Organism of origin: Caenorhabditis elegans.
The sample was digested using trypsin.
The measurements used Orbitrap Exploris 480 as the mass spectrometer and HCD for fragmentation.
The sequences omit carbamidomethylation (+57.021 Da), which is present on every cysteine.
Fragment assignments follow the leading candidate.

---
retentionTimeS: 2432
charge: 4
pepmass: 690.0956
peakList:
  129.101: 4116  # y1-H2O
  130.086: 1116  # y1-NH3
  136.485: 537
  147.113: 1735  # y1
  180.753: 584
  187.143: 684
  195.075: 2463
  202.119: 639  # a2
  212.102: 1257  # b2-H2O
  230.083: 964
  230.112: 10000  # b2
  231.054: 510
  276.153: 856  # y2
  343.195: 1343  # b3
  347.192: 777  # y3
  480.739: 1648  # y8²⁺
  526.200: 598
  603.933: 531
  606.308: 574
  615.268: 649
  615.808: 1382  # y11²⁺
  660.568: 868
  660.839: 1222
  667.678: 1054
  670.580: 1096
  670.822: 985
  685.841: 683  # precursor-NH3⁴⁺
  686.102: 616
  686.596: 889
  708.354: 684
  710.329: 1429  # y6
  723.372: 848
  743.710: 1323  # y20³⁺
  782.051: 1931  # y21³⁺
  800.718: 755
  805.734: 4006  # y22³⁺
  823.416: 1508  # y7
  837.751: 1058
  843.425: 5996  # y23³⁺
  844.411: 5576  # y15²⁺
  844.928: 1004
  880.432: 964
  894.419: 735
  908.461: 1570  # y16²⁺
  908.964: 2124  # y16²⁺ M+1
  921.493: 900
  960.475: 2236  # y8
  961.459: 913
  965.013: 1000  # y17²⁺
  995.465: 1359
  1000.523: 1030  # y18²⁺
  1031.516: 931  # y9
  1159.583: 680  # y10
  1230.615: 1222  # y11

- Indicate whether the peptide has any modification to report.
  No.

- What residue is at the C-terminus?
  Lysine, K.

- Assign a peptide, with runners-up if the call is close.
  TQLADNDAIKNETIAQAHIESFAEK
Posterior probability: 99%

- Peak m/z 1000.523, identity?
  The signal at m/z 1000.523 is annotated y18²⁺: the last 18 residues (AIKNETIAQAHIESFAEK), charge 2+.